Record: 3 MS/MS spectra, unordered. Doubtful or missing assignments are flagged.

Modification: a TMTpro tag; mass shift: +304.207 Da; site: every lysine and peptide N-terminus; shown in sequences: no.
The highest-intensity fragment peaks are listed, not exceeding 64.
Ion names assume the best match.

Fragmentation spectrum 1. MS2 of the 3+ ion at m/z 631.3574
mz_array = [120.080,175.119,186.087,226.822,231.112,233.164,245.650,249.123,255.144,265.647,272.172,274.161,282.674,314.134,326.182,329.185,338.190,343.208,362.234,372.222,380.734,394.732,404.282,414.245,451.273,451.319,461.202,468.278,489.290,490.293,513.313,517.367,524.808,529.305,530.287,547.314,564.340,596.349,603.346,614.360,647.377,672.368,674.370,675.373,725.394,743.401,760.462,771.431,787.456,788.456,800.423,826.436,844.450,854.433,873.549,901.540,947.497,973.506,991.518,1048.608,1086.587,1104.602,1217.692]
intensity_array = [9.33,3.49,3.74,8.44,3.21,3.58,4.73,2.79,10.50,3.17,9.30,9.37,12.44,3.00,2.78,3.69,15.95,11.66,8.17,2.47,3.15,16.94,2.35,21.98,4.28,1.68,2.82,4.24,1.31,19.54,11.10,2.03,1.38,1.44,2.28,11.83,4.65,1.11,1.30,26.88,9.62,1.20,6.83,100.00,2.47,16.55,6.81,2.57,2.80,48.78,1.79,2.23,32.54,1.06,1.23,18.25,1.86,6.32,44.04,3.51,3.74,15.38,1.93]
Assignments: {"175.119": "y1 +R", "272.172": "y2 +P", "343.208": "y3 +A", "414.245": "y4 +A", "513.313": "y5 +V", "614.360": "y6 +T", "743.401": "y7 +E", "844.450": "y8 +T", "991.518": "y9 +F", "1104.602": "y10 +L", "1217.692": "y11 +I", "362.234": "b1 +G", "490.293": "b2 +Q", "547.314": "b3 +G", "675.373": "b4 +Q", "788.456": "b5 +I", "901.540": "b6 +L", "1048.608": "b7 +F", "255.144": "y2-NH3", "326.182": "y3-NH3", "596.349": "y6-H2O", "725.394": "y7-H2O", "826.436": "y8-H2O", "973.506": "y9-H2O", "1086.587": "y10-H2O", "529.305": "b3-H2O", "530.287": "b3-NH3", "771.431": "b5-NH3", "647.377": "a4", "760.462": "a5", "873.549": "a6", "186.087": "QG internal", "231.112": "FT-H2O internal", "249.123": "FT internal", "120.080": "imm(F)"}
Best hit: GQGQILFTETVAAPR
Estimated confidence: 0.99
Modifications: only the fixed ones; Matched intensity: 79%; Bonds covered: 14 of 14

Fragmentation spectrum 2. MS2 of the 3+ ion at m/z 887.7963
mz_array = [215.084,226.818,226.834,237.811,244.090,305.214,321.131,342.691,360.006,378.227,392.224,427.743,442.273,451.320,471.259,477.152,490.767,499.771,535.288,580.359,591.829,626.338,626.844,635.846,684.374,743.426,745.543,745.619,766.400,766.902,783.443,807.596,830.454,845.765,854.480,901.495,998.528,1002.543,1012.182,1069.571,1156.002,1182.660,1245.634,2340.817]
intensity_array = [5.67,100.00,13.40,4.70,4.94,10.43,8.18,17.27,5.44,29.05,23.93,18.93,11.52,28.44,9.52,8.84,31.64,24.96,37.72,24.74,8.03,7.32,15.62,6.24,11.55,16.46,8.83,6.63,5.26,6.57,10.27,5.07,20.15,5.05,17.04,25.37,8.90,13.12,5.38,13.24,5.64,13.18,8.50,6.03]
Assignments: {"451.320": "y1 +K", "580.359": "y2 +E", "743.426": "y3 +Y", "830.454": "y4 +S", "901.495": "y5 +A", "1002.543": "y6 +T", "1245.634": "y8 +DQ", "442.273": "b1 +H", "684.374": "b4 +GAN", "342.691": "b4++", "783.443": "b5 +V", "392.224": "b5++", "854.480": "b6 +A", "427.743": "b6++", "471.259": "b7++ +S", "998.528": "b8 +G", "499.771": "b8++", "1069.571": "b9 +A", "535.288": "b9++", "1182.660": "b10 +L", "591.829": "b10++", "766.400": "b13++ +SFD", "490.767": "b8-H2O++", "626.338": "b11-H2O++", "244.090": "DQ internal", "305.214": "cleaved tag", "766.902": "b13++ isotope"}
Best hit: HGANVASGALSFDQTASYEK
Estimated confidence: 0.99
Modifications: only the fixed ones; Matched intensity: 64%; Bonds covered: 16 of 19

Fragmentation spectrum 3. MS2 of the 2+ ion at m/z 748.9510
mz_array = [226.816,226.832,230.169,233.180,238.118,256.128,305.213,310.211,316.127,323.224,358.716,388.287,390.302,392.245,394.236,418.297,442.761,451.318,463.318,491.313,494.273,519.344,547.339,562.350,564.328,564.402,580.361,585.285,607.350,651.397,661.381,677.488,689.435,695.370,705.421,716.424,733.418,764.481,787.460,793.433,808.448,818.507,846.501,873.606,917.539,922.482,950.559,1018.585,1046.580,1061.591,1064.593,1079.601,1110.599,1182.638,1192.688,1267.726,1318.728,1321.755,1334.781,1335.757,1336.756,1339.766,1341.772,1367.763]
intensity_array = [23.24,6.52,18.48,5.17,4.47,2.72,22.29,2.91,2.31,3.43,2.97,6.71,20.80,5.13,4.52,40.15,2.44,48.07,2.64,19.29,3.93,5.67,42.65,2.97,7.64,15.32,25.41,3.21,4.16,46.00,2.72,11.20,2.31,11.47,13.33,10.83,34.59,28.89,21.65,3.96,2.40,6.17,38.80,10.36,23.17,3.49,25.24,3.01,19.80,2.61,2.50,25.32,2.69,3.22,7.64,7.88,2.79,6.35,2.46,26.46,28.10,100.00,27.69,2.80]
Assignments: {"451.318": "y1 +K", "580.361": "y2 +E", "651.397": "y3 +A", "764.481": "y4 +L", "950.559": "y5 +W", "1079.601": "y6 +E", "418.297": "b1 +I", "547.339": "b2 +E", "733.418": "b3 +W", "846.501": "b4 +L", "917.539": "b5 +A", "1046.580": "b6 +E", "562.350": "y2-H2O", "1061.591": "y6-H2O", "390.302": "a1", "519.344": "a2", "705.421": "a3", "818.507": "a4", "1018.585": "a6", "316.127": "EW internal", "305.213": "cleaved tag"}
Best hit: IEWLAEK
Estimated confidence: 0.50
Other contenders: LEWLAEK, probability 0.50
The sequence fits with Ile and with Leu.

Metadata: The sample under study is from Bdellovibrio bacteriovorus HD100. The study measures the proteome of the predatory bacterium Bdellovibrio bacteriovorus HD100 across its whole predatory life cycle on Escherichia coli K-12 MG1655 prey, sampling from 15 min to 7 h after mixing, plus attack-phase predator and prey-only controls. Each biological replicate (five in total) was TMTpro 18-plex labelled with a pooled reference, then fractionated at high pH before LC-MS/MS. The peptides result from digestion with trypsin. The instrument in this experiment was Orbitrap Fusion Lumos.